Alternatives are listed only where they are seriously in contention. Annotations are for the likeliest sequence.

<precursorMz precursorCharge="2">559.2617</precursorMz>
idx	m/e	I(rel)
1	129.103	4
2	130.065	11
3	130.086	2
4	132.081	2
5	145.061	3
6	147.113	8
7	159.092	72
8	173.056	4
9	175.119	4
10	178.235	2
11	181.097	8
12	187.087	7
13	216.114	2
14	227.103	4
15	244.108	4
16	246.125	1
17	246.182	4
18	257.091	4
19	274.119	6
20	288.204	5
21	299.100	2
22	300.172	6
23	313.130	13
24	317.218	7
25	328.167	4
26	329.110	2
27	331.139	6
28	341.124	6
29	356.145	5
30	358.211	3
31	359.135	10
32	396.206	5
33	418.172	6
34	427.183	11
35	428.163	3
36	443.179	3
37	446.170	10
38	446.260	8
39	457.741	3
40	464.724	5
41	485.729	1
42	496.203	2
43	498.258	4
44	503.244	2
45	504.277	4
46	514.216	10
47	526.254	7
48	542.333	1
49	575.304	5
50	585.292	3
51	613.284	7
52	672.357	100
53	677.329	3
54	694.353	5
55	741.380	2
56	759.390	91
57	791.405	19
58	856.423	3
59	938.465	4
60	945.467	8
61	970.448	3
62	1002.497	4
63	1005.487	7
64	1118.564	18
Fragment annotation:
- 147.113: y1
- 246.182: y2
- 317.218: y3
- 446.260: y4
- 575.304: y5
- 672.357: y6
- 759.390: y7
- 945.467: y8
- 1002.497: y9
- 173.056: b2
- 359.135: b3
- 446.170: b4
- 129.103: y1-H2O
- 130.086: y1-NH3
- 328.167: y6-NH3²⁺
- 741.380: y7-H2O
- 464.724: y8-NH3²⁺
- 341.124: b3-H2O
- 145.061: a2
- 331.139: a3
- 418.172: a4
- 216.114: int(GW-CO)
- 227.103: int(PE)
- 244.108: int(GW)
- 246.125: int(WS-CO)
- 274.119: int(WS)
- 356.145: int(PEE)
- 427.183: int(PEEA)
- 443.179: int(SPEE)
- 526.254: int(PEEAV)
- 159.092: W immonium
Proposed peptides:
1) N[Deamidated]GWSPEEAVK 0.99
Calculated monoisotopic mass: 1116.5088 Da
Error: +0.1 ppm
Matched intensity: 70%
Backbone bonds with an ion: 9 of 9
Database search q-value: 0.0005
From protein: Phosphatidylglycerophosphatase and protein-tyrosine phosphatase 1 (LOC113504790, A0A7E5WQW4)
Protein positions: 158-167
Taxon: Trichoplusia ni
Neutral mass: 1116.509 Da
Order taken from the database: none

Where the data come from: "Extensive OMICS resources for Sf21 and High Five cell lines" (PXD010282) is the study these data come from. The study's record names Spodoptera frugiperda and Trichoplusia ni. The sample: strain: High Five; material: cells; extract: tryptic peptides, high pH reversed-phase prefractionated; method: MaxQuant Andromeda peak list, HCD FTMS. Proteins were proteolysed with trypsin. The software merged each recognised isotope cluster into one peak at charge 1.